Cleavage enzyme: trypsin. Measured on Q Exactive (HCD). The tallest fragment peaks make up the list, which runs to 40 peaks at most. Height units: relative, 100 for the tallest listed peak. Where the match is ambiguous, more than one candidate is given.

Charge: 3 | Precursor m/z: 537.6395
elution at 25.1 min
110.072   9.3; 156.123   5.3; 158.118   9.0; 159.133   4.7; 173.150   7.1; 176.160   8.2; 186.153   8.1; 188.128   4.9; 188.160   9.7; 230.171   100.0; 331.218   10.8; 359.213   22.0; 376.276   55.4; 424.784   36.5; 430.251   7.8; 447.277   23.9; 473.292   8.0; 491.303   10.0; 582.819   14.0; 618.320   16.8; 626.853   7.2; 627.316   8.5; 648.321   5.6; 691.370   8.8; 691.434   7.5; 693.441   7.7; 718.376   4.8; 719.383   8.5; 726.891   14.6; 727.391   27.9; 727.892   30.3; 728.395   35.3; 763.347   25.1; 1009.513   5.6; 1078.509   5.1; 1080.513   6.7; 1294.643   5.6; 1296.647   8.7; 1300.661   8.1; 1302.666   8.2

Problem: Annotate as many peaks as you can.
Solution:
cleaved tag	230.171
y1	376.276
y3(2+)	424.784
b4	763.347
b1	359.213
b6(2+)	618.320
y5-NH3(2+)	582.819
a1	331.218
y2	491.303
y2-H2O	473.292
b2	430.251
y6(2+)	626.853
b3	648.321

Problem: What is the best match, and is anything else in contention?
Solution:
1. [TMT6plex]-EAW[Dioxidation]DK[TMT6plex]DK[TMT6plex], 90%

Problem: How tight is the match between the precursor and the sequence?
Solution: Using the theoretical m/z of 537.6380, one obtains an error of +2.9 ppm.

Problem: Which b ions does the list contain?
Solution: b1, b2, b3, b4 and b6.

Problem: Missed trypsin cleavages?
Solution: 1 in total, after K5.

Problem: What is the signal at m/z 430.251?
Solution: m/z 430.251, ion b2, the first 2 residues (EA), charge 1+.